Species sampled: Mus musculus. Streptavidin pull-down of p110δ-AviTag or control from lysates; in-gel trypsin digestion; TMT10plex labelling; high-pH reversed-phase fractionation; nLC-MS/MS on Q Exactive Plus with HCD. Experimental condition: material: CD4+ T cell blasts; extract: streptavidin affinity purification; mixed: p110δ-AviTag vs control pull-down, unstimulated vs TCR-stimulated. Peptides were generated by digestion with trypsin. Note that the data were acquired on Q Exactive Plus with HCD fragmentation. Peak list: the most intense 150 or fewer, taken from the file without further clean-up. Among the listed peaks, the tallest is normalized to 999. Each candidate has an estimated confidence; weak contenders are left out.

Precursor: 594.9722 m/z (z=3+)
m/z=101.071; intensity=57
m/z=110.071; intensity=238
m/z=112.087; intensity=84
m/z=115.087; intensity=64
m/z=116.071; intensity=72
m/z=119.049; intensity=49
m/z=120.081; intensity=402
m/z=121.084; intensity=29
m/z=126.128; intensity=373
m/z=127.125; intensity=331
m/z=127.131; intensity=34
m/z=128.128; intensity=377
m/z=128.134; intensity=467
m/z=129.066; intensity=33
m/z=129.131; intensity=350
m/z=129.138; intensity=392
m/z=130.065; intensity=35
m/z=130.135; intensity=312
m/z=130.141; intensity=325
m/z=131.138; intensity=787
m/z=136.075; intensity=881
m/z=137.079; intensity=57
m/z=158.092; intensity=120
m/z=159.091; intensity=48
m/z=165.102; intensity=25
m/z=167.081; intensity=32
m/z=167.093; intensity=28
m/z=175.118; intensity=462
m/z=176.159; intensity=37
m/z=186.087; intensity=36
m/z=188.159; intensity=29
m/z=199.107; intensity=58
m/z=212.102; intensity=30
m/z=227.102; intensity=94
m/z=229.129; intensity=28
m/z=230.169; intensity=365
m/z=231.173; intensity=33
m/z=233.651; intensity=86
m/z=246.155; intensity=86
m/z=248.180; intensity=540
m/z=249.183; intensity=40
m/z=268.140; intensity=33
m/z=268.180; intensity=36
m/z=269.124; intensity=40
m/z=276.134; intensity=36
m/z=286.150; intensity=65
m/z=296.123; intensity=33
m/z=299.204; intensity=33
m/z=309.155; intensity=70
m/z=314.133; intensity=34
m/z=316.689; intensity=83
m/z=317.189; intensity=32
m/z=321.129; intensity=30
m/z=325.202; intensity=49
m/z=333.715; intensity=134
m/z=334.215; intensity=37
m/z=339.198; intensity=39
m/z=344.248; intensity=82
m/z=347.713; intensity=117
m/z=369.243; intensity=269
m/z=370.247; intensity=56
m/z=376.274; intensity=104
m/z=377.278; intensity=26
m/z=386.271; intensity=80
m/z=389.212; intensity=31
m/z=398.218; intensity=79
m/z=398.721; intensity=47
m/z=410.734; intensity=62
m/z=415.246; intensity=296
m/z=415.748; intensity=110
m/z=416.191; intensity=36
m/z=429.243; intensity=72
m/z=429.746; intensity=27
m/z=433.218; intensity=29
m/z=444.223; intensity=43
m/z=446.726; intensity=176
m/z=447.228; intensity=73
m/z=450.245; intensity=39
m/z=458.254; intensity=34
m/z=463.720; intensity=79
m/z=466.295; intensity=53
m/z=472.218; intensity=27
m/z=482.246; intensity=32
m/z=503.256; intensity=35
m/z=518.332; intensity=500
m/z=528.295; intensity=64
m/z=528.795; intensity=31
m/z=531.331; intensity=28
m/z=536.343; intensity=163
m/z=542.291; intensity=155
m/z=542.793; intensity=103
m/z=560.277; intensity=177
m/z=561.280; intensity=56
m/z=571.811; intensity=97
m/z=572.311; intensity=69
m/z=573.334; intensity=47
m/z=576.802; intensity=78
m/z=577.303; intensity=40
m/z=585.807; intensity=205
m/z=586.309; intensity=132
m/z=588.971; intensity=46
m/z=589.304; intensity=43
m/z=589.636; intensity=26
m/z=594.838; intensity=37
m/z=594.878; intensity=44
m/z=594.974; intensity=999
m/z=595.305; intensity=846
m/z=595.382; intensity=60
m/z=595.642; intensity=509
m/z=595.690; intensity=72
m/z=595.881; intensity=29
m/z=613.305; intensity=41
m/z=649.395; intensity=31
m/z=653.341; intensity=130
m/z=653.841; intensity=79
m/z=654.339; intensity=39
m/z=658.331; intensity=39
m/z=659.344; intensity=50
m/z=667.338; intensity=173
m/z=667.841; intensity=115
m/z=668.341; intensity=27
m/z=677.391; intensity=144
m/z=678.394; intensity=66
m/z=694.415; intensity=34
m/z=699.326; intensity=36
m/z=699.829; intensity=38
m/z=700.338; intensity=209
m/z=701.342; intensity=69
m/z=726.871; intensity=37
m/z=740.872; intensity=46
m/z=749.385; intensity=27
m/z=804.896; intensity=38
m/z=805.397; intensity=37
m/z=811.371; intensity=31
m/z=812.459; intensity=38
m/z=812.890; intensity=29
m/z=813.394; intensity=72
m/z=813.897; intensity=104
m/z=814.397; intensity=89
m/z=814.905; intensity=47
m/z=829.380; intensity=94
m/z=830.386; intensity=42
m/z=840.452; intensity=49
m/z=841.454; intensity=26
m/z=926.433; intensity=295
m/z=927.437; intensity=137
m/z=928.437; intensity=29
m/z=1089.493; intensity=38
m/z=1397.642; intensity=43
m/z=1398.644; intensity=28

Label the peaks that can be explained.
175.118 = y1 +R, 450.245 = y3 +FQ, 613.305 = y4 +Y, 700.338 = y5 +S, 829.380 = y6 +E, 926.433 = y7 +P, 463.720 = y7²⁺, 1089.493 = y8 +Y, 1397.642 = y11 +PPN, 699.326 = y11²⁺, 386.271 = b1 +[+229.1629]-R, 694.415 = b4 +PPN, 347.713 = b4²⁺, 429.243 = b5²⁺ +Y, 542.291 = b7²⁺ +PE, 585.807 = b8²⁺ +S, 667.338 = b9²⁺ +Y, 740.872 = b10²⁺ +F, 804.896 = b11²⁺ +Q, 158.092 = y1-NH3, 286.150 = y2-NH3, 433.218 = y3-NH3, 811.371 = y6-H2O, 466.295 = b2-NH3, 233.651 = b2-NH3²⁺, 677.391 = b4-NH3, 339.198 = b4-NH3²⁺, 840.452 = b5-NH3, 576.802 = b8-H2O²⁺, 658.331 = b9-H2O²⁺, 588.971 = parent-H2O³⁺, 594.974 = parent³⁺, 199.107 = internal PE-CO, 212.102 = internal PN, 227.102 = internal PE, 276.134 = internal FQ, 296.123 = internal PES-H2O, 309.155 = internal PPN, 314.133 = internal PES, 472.218 = internal PPNY, 101.071 = imm(Q), 112.087 = imm(R-NH3), 120.081 = imm(F), 136.075 = imm(Y), 230.169 = cleaved tag, 126.128 = reporter ion, 127.125 = reporter ion, 127.131 = reporter ion, 128.128 = reporter ion, 128.134 = reporter ion, 129.131 = reporter ion, 129.138 = reporter ion, 130.135 = reporter ion, 130.141 = reporter ion, 131.138 = reporter ion, 121.084 = imm(F) isotope, 137.079 = imm(Y) isotope, 231.173 = cleaved tag isotope, 429.746 = b5²⁺ isotope, 542.793 = b7²⁺ isotope, 577.303 = b8-H2O²⁺ isotope, 586.309 = b8²⁺ isotope, 589.304 = parent-H2O³⁺ isotope, 589.636 = parent-H2O³⁺ 2nd isotope, 595.305 = parent³⁺ isotope, 595.642 = parent³⁺ 2nd isotope, 667.841 = b9²⁺ isotope, 668.341 = b9²⁺ 2nd isotope, 678.394 = b4-NH3 isotope, 699.829 = y11²⁺ isotope, 701.342 = y5 isotope, 805.397 = b11²⁺ isotope, 830.386 = y6 isotope, 841.454 = b5-NH3 isotope, 927.437 = y7 isotope, 928.437 = y7 2nd isotope, 1398.644 = y11 isotope

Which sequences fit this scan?
* [+229.1629]-RPPNYPESYFQR (0.99)

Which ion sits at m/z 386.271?
The peak at m/z 386.271 belongs to b1, i.e. the first residue (R), charge 1+.

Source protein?
WASH complex subunit 5 (Washc5, Q8C2E7), residues 203 to 214.

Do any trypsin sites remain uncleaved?
None were missed.

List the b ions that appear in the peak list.
b1, b4, b5, b7, b8, b9, b10 and b11.